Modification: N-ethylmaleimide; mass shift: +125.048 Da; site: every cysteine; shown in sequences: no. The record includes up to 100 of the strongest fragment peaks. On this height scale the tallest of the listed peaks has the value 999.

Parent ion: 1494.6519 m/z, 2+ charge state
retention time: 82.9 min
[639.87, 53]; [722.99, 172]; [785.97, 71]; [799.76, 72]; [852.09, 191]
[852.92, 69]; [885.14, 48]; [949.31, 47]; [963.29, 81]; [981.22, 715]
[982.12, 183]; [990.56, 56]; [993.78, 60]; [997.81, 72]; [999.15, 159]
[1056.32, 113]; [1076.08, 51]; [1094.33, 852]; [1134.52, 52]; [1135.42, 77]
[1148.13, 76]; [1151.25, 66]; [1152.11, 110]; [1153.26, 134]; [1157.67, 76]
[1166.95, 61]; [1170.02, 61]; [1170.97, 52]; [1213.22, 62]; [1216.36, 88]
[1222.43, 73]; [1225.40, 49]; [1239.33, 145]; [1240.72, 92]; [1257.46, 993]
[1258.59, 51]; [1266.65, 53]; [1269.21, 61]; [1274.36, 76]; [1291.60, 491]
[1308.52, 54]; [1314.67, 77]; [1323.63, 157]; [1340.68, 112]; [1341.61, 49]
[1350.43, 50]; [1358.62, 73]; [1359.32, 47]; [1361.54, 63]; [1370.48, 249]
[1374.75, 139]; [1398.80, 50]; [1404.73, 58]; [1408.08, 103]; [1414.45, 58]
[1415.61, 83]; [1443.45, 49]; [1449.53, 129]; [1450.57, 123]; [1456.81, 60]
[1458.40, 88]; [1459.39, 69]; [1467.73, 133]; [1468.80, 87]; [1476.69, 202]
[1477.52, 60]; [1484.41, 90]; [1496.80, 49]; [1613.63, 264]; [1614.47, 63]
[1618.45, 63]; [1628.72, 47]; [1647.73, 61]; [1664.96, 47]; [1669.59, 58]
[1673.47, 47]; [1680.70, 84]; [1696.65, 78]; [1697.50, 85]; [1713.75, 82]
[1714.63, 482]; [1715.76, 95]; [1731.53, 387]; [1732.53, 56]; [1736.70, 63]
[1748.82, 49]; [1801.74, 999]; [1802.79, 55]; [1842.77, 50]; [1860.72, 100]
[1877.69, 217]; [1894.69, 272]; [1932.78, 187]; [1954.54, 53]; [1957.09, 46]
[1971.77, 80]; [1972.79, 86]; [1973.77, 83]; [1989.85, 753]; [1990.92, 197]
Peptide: SAIANAENNNGMSTENLYIEECYANK - 99%
Modified residues: only the fixed ones; Error: -0.7 ppm; Explained intensity: 65%
Labelled peaks: 722.99: y5; 852.09: y6; 981.22: y7; 1094.33: y8; 1257.46: y9; 1370.48: y10; 1484.41: y11; 1613.63: y12; 1714.63: y13; 1801.74: y14; 1932.78: y15; 1989.85: y16; 1266.65: y21++; 1323.63: y22++; 1415.61: y24++; 885.14: b9; 999.15: b10; 1056.32: b11; 1274.36: b13; 1618.45: b16; 1731.53: b17; 1894.69: b18; 963.29: y7-H2O; 1239.33: y9-H2O; 1696.65: y13-H2O; 1971.77: y16-H2O; 1713.75: b17-H2O; 1877.69: b18-NH3; 852.92: y6 iso1; 982.12: y7 iso1; 1258.59: y9 iso1; 1614.47: y12 iso1; 1697.50: y13-H2O iso1; 1715.76: y13 iso1; 1732.53: b17 iso1; 1802.79: y14 iso1; 1972.79: y16-H2O iso1; 1990.92: y16 iso1

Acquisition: Protease: trypsin. Instrument used: Orbitrap Fusion Lumos. Fragmentation used: CID. MS2 resolution: low (0.5 m/z tolerance).